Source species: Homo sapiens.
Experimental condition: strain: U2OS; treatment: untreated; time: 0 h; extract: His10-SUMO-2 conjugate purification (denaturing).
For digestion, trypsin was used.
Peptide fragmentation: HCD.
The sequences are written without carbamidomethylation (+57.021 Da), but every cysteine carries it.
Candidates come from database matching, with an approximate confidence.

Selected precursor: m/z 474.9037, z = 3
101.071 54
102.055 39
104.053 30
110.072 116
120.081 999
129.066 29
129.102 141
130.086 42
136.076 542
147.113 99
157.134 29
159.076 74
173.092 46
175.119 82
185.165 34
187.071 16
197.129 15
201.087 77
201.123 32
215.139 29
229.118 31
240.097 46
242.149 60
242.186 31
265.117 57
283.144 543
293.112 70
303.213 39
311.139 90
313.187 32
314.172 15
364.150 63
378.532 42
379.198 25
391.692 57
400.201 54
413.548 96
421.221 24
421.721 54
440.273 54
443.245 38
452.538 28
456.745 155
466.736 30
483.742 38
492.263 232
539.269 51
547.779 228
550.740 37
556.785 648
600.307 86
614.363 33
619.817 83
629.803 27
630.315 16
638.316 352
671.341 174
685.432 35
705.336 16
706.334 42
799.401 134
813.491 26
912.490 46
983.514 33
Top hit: FYEALQACHRK (99%)
PTMs: only the fixed ones | Calculated mass: 1421.6874 Da | Matched intensity: 82% | Bonds covered: 10 of 10 | Species: Homo sapiens | Neutral mass: 1421.689 Da | Residues whose order the peaks leave open: none
Annotated peaks: 101.071: imm(Q); 102.055: imm(E); 110.072: imm(H); 120.081: imm(F); 129.102: y1-H2O; 130.086: y1-NH3; 136.076: imm(Y); 147.113: y1; 173.092: int. EA-CO; 201.087: int. EA; 242.149: int. LQ; 265.117: int. YE-CO; 283.144: a2; 293.112: int. YE; 303.213: y2; 311.139: b2; 313.187: int. ALQ; 314.172: int. EAL; 364.150: int. YEA; 391.692: y6-NH3²⁺; 400.201: y6²⁺; 440.273: y3; 456.745: y7²⁺; 492.263: y8²⁺; 547.779: y9-H2O²⁺; 556.785: y9²⁺; 600.307: y4; 638.316: y10²⁺; 671.341: y5; 799.401: y6; 912.490: y7; 983.514: y8